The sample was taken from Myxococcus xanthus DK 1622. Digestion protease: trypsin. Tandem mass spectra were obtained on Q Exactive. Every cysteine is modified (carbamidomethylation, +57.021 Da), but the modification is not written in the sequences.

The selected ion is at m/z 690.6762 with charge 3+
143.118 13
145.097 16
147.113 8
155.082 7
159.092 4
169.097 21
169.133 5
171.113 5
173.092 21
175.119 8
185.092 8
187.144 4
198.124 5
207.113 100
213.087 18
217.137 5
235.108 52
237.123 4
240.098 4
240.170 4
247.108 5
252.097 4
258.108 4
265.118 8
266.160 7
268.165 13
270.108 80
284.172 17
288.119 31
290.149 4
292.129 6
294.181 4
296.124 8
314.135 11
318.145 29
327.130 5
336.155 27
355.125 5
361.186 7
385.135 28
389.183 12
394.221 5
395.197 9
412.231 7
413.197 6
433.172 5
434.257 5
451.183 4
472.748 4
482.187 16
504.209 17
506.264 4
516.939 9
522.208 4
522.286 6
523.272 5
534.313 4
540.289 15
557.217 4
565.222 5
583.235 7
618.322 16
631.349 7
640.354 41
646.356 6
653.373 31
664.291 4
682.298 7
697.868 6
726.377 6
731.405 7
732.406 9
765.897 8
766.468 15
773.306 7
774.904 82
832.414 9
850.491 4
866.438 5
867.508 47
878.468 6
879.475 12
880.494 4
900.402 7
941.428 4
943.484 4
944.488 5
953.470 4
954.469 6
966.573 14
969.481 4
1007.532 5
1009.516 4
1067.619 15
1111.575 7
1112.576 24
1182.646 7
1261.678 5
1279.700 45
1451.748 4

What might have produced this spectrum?
AYTADPGDPDTVTLLQQHK
Assignment confidence: 99%

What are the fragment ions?
147.113	y1
284.172	y2
412.231	y3
540.289	y4
653.373	y5
867.508	y7
434.257	y7(2+)
966.573	y8
1067.619	y9
534.313	y9(2+)
1182.646	y10
1279.700	y11
640.354	y11(2+)
697.868	y12(2+)
1451.748	y13
726.377	y13(2+)
774.904	y14(2+)
832.414	y15(2+)
235.108	b2
336.155	b3
266.160	y2-H2O
394.221	y3-H2O
1261.678	y11-H2O
631.349	y11-H2O(2+)
765.897	y14-H2O(2+)
318.145	b3-H2O
389.183	b4-H2O
504.209	b5-H2O
773.306	b8-H2O
207.113	a2
145.097	int TA-CO
155.082	int PG
173.092	int TA
185.092	int DP-CO
213.087	int DP
237.123	int YT-CO
247.108	int YT-H2O
265.118	int YT
270.108	int DPG
288.119	int TAD
296.124	int PDT-H2O
314.135	int PDT
385.135	int DPGD
451.183	int YTAD
482.187	int PGDPD
583.235	int PGDPDT